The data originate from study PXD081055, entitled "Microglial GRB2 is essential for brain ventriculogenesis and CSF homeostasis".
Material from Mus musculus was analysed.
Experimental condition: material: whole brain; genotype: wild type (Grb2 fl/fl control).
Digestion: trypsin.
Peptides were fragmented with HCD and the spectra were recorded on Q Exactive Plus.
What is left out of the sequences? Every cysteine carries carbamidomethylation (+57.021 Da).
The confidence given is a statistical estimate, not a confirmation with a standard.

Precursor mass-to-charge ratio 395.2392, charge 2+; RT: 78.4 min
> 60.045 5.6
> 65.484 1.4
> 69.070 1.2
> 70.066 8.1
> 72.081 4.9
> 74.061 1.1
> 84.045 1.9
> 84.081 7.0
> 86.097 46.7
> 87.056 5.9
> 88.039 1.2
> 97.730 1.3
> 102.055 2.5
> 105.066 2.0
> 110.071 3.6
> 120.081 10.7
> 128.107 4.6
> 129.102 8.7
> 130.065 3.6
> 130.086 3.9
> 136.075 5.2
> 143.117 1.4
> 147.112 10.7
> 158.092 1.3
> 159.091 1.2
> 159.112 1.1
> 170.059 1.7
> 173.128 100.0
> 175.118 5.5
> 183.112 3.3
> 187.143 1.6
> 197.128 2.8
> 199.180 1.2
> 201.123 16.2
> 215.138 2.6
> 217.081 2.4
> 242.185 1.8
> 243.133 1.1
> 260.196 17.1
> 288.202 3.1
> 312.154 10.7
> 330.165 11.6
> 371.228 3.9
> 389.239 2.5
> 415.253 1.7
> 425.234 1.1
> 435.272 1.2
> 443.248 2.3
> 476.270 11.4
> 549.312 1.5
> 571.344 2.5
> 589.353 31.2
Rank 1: SILSELK
Match confidence: 65%
Could also be: SLLSELK, probability 35%
Neutral mass: 788.464 Da
Identified fragments (best match): a1 at 60.045; immonium E-H2O at 84.045; immonium K-NH3 at 84.081; immonium L/I at 86.097; immonium E at 102.055; y1-H2O at 129.102; y1-NH3 at 130.086; y1 at 147.112; a2 at 173.128; b2-H2O at 183.112; b2 at 201.123; int. EL-CO at 215.138; int. SE at 217.081; y2-H2O at 242.185; int. EL at 243.133; y2 at 260.196; int. LSE-H2O at 312.154; int. LSE at 330.165; y3-H2O at 371.228; y3 at 389.239; int. ILSE at 443.248; y4 at 476.270; y5-H2O at 571.344; y5 at 589.353